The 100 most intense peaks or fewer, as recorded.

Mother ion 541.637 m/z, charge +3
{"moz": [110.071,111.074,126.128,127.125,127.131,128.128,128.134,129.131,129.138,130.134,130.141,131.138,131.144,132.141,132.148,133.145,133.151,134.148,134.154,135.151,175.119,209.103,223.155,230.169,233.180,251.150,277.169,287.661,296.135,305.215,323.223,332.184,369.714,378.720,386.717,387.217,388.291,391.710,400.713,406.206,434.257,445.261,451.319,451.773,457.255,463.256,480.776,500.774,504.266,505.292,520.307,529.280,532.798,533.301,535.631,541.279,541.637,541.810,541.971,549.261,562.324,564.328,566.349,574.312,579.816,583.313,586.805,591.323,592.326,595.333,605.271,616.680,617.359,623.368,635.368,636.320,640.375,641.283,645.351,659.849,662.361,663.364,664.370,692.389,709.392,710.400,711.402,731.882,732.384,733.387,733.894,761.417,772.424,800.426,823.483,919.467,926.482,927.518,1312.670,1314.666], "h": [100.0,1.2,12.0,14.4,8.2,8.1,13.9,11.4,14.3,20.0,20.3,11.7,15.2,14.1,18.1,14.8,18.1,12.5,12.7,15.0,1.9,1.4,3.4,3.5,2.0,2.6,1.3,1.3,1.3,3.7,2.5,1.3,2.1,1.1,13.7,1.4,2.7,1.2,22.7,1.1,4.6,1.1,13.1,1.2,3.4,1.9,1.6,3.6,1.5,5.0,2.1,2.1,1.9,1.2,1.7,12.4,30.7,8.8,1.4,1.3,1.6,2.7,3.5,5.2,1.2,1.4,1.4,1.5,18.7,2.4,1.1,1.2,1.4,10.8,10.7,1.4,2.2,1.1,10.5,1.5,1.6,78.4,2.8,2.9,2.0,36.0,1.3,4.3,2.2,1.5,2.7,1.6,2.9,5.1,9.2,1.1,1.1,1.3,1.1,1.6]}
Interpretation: [+304.2071]-EASAHISGDK[+304.2071]
Match probability: 0.99
Modified residues: a TMTpro tag on the N-terminus and a TMTpro tag on K10 | Chemical formula: C57[13C]14H117N15[15N]4O23 | Theoretical neutral mass: 1621.8921 Da | Share of listed intensity explained: 86% | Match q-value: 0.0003 | Protein match: Microtubule-associated protein 2 (MAP2, P11137) | Position in protein: 934-943 | Precursor neutral mass: 1621.889 Da
Peak assignments: immonium H 110.071; b4 663.364; y4 710.400; parent³⁺ 541.637; b5²⁺ 400.713; reporter 130.141; reporter 130.134; b3 592.326; reporter 133.151; reporter 132.148; reporter 131.144; reporter 135.151; reporter 133.145; reporter 127.125; reporter 129.138; reporter 132.141; reporter 128.134; y1 451.319; reporter 134.154; reporter 134.148; reporter 126.128; reporter 131.138; reporter 129.131; y3 623.368; a4 635.368; b4-H2O 645.351; y5 823.483; reporter 127.131; reporter 128.128; b3-H2O 574.312; b5 800.426; b2 505.292; b1 434.257; whole tag 305.215; b7²⁺ 500.774; y2 566.349; b6²⁺ 457.255; internal HI-CO 223.155; y4-H2O 692.389; a5 772.424; b4 iso1 664.370; a3 564.328; internal HI 251.150; y9²⁺ 595.333; b8²⁺ 529.280; parent-H2O³⁺ 535.631; y6²⁺ 480.776; b9²⁺ 586.805; parent³⁺ iso1 541.971; internal AH 209.103; y4 iso1 711.402; internal SAH 296.135; immonium H iso1 111.074; b5-H2O²⁺ 391.710

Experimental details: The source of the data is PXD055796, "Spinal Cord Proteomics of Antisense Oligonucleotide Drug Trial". Organism(s): Homo sapiens. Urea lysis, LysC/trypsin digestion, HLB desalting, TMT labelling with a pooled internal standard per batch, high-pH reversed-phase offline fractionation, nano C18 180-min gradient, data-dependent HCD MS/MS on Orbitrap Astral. For digestion, trypsin was used. The mass spectrometer used was Orbitrap Astral, with HCD as the fragmentation method.